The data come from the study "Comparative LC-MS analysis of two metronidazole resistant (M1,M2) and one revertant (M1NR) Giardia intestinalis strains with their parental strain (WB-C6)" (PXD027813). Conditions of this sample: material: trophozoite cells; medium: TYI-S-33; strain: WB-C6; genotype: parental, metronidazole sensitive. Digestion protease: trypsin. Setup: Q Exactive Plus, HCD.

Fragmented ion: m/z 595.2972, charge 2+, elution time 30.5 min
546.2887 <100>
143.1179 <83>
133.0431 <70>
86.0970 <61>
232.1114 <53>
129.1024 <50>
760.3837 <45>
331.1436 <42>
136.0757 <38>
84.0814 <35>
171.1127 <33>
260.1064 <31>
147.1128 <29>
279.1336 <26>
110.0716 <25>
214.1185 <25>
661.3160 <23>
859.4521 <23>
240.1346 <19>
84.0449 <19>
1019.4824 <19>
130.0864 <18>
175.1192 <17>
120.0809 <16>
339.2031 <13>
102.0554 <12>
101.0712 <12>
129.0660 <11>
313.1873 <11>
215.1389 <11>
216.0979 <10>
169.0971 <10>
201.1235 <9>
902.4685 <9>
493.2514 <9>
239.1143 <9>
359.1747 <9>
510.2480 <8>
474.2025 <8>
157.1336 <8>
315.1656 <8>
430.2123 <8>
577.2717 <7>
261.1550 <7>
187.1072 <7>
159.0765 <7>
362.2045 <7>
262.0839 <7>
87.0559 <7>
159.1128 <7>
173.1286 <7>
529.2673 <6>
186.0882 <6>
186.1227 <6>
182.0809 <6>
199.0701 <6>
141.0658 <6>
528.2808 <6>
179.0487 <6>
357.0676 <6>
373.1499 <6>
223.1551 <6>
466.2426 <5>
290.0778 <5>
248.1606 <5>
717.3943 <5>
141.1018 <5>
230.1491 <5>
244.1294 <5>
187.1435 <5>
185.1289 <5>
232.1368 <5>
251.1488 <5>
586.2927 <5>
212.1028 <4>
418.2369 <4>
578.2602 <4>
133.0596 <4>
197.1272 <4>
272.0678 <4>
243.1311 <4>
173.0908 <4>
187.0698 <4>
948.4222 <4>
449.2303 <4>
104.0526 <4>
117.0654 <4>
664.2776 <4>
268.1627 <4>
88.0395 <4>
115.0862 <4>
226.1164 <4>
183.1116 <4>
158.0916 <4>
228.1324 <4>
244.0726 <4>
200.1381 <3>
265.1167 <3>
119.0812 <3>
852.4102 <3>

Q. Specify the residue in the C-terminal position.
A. Lysine (K).

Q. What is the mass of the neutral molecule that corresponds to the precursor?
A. The expression (m/z − 1.00728) × 2 evaluates to 1188.580 Da.

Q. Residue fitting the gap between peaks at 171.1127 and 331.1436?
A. The spacing comes out at 160.0309. That corresponds to cysteine (C) with carbamidomethylation, residue mass 160.0306.

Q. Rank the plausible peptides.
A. AVC(+57.02)VVDPSTNK (0.99)

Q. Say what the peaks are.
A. Imm-K-17 at 84.0814; Imm-N at 87.0559; Imm-D at 88.0395; y1-18 at 129.1024; y1-17 at 130.0864; Imm-C(cam) at 133.0431; a2 at 143.1179; y1 at 147.1128; b2 at 171.1127; y2-17 at 244.1294; y2 at 261.1550; b3 at 331.1436; internal VC(+57.02)V at 359.1747; y3 at 362.2045; b4 at 430.2123; internal C(+57.02)VVD at 474.2025; y9(2+) at 510.2480; y5-18 at 528.2808; y5-17 at 529.2673; y5 at 546.2887; precursor-18(2+) at 586.2927; y6 at 661.3160; y7 at 760.3837; y8 at 859.4521; y9 at 1019.4824

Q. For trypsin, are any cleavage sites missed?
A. No, none.